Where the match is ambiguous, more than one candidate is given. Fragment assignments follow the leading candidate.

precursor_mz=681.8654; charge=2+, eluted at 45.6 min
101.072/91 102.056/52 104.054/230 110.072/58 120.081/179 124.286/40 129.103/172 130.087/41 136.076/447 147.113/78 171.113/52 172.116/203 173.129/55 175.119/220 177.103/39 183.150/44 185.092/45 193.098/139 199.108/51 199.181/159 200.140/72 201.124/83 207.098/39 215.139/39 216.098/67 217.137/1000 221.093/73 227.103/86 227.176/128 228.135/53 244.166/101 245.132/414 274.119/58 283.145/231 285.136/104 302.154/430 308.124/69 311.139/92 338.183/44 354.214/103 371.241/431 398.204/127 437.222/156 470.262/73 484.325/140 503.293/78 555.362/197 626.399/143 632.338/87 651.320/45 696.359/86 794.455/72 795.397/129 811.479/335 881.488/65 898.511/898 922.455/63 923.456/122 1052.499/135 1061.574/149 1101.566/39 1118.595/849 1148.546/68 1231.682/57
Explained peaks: imm Q at 101.07, imm M at 104.05, imm Y at 136.08, internal LG at 171.11, y1 at 175.12, internal GY-CO at 193.10, internal SQ at 216.10, a2 at 217.14, internal GY at 221.09, b2 at 245.13, b3 at 302.15, internal GYS at 308.12, y3-NH3 at 354.21, y3 at 371.24, y4 at 484.33, y5 at 555.36, y6 at 626.40, y8-NH3 at 794.46, y8 at 811.48, y9-NH3 at 881.49, y9 at 898.51, y10 at 1061.57, y11-NH3 at 1101.57, y11 at 1118.60, y12 at 1231.68
ID: MLGYSQGAALPVR
Estimated probability: 0.99
Explained intensity: 66% | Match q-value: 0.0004 | From protein: Deleted in malignant brain tumors 1 protein-like isoform X1 (LOC116300431, A0A6P8IAJ2) | Precursor neutral mass: 1361.716 Da

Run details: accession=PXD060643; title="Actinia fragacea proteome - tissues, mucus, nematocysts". The sample is from Actinia fragacea. Recorded for this sample: extract: SDT buffer protein extract, trypsin digest. The proteins underwent trypsin digestion. How were the spectra acquired? On Q Exactive HF, using HCD.